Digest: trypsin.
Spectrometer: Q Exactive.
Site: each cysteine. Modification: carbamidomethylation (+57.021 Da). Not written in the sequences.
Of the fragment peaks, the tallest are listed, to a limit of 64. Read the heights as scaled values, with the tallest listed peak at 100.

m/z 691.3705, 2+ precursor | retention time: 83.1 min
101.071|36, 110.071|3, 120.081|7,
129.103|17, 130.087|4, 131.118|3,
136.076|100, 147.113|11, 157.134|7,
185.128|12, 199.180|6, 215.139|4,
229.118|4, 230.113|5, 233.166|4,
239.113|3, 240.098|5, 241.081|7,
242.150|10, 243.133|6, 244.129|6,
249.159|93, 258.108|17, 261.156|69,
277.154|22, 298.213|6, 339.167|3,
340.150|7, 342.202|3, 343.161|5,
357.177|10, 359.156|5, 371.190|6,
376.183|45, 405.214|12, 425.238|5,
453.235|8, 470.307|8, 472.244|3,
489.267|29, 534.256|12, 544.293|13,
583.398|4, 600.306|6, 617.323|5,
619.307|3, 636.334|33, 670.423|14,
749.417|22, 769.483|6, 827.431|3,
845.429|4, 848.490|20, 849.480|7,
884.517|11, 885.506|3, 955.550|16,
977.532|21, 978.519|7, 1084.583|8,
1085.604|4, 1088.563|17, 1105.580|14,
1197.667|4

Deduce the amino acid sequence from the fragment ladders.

The uncharged mass of the precursor at m/z 691.3705 (2+) is 1380.726 Da.

y series read C-terminus first; origin at water plus a proton (19.018):
y1 147.113: +128.095 = K
y2 261.156: +114.043 = N
y3 376.183: +115.027 = tentatively D
y4 489.267: +113.084 = L/I
y5 636.334: +147.067 = F
y6 749.417: +113.083 = L/I
y7 848.490: +99.073 = V
y8 977.532: +129.042 = E
y9 1105.580: +128.048 = Q
From: last y ion; to: whole peptide (MH+); difference: 276.15 = perhaps L/I + Y (order unknown)

b series, N-terminal end first, starting from the mass of a proton (1.007):
b2 277.154: +276.147 = perhaps L/I + Y (order unknown)
b3 405.214: +128.060 = Q
b4 534.256: +129.042 = E

That gives (276.147 Da)QEVLFL(115.027 Da)NK; these steps do not settle the rest. L stands for leucine or isoleucine, which have the same mass.

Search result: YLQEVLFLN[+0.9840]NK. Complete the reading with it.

Gap 276.147 -> YL (276.147)
Gap 115.027 -> N[+0.9840] (115.027)
Whole peptide: calculated 1380.729 Da, measured 1380.726.

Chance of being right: 95%
Fragment matches:
- imm(Q), 101.071
- imm(F), 120.081
- y1-H2O, 129.103
- y1-NH3, 130.087
- imm(Y), 136.076
- y1, 147.113
- internal EV, 229.118
- internal QE-CO, 230.113
- internal QE-H2O, 240.098
- internal LQ, 242.150
- y2-NH3, 244.129
- a2, 249.159
- internal QE, 258.108
- y2, 261.156
- b2, 277.154
- internal QEV-H2O, 339.167
- internal EVL, 342.202
- internal LN[+0.9840]N, 343.161
- internal QEV, 357.177
- y3-NH3, 359.156
- internal LQE, 371.190
- y3, 376.183
- b3, 405.214
- y4-NH3, 472.244
- y4, 489.267
- b4, 534.256
- y9-H2O++, 544.293
- y5-NH3, 619.307
- y5, 636.334
- y6, 749.417
- y7, 848.490
- y8, 977.532
- y9-NH3, 1088.563
- y9, 1105.580